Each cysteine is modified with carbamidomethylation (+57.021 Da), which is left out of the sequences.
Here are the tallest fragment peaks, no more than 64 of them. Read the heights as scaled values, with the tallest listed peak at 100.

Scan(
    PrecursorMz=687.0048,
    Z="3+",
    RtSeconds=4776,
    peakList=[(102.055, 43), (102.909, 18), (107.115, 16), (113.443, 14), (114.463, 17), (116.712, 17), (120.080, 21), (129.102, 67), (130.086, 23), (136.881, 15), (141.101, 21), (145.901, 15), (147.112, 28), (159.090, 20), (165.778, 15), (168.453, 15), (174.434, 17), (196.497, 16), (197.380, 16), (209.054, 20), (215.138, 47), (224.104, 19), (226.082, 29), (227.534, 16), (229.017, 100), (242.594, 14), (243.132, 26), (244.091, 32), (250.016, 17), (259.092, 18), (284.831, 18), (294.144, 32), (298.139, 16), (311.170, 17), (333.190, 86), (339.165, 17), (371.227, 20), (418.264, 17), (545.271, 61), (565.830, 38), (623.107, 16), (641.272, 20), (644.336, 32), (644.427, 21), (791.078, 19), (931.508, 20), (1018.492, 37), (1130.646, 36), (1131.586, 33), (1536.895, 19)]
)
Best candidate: ENLEEEAIIMKDVPDWK
How sure: 90%
Runners-up: none
Molecular formula: C91H143N21O31S
Calculated monoisotopic mass: 2057.9980 Da
Error: -2.6 ppm
Matched intensity: 38%
Cleavages seen: 7 of 16
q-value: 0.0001
From protein: NADH dehydrogenase [ubiquinone] 1 alpha subcomplex subunit 13 (NDUFA13, Q9P0J0)
Residues: 89-105
Peak identities: 102.06 a1, 129.10 y1-H2O, 130.09 y1-NH3, 147.11 y1, 159.09 immonium W, 226.08 b2-H2O, 244.09 b2, 333.19 y2, 339.17 b3-H2O, 545.27 y4, 644.34 y5, 1018.49 y8, 1131.59 y9

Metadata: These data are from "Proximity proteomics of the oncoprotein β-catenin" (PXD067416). Species sampled: Homo sapiens. The sample: strain: HEK293T; material: cells, streptavidin pull-down of biotinylated proteins; treatment: biotin; dose: 500 µM biotin; time: 0.5 h biotin labelling; medium: DMEM with 10% fetal bovine serum. Proteins were digested with trypsin. Recorded with HCD fragmentation (instrument: LTQ Orbitrap Velos).